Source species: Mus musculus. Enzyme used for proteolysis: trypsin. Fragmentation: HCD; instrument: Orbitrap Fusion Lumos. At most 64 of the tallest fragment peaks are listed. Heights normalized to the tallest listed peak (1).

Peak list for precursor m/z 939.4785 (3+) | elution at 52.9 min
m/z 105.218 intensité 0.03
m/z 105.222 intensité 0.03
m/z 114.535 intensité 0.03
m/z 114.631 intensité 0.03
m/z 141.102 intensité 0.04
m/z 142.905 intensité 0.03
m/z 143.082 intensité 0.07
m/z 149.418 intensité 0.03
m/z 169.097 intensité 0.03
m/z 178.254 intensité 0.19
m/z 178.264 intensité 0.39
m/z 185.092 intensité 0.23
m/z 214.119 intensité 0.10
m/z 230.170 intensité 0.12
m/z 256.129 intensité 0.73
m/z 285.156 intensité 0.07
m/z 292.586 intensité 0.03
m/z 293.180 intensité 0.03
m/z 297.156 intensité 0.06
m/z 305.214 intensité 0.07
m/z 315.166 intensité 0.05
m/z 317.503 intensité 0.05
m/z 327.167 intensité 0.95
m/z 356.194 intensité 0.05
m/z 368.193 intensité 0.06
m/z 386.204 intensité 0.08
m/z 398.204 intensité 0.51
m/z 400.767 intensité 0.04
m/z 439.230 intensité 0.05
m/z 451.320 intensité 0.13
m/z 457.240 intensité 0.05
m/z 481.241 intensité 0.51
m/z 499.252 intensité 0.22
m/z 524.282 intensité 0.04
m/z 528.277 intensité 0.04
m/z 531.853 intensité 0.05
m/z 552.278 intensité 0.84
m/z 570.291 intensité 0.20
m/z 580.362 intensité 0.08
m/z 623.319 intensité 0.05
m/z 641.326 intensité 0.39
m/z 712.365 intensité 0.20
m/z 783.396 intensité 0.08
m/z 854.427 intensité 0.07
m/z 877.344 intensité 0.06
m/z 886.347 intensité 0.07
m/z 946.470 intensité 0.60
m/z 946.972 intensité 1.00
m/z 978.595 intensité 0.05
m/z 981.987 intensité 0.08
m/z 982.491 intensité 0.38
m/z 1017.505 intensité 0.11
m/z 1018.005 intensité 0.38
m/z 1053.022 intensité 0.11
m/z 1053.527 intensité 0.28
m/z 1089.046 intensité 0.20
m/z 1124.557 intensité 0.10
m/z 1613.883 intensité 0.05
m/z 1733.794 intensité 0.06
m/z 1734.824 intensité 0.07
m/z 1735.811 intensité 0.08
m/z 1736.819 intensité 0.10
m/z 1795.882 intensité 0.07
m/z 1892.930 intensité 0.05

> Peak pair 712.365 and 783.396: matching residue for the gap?
Gap: 71.031 | Match: alanine (A) | Residue mass: 71.037

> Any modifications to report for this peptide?
Yes. On the peptide: acetylation on the N-terminus and a TMTpro tag on K28.

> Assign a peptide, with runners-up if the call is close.
(+42.01)-AAAAATAAAAAAPSGGGGGGEEERLEEK(+304.21) (high)

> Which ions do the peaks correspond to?
451.32: y_1+
580.36: y_2+
978.60: y_5+
946.47: y_16++
981.99: y_17++
1017.51: y_18++
1053.02: y_19++
854.43: y_25+++
185.09: b_2+
256.13: b_3+
327.17: b_4+
398.20: b_5+
499.25: b_6+
570.29: b_7+
641.33: b_8+
712.37: b_9+
783.40: b_10+
481.24: b_6-H2O+
552.28: b_7-H2O+
623.32: b_8-H2O+
141.10: int. AP-CO
143.08: int. AA
169.10: int. AP
214.12: int. AAA
285.16: int. AAAA
315.17: int. AAAT
528.28: int. EERL
305.21: intact tag
946.97: y_16++ iso1
1053.53: y_19++ iso1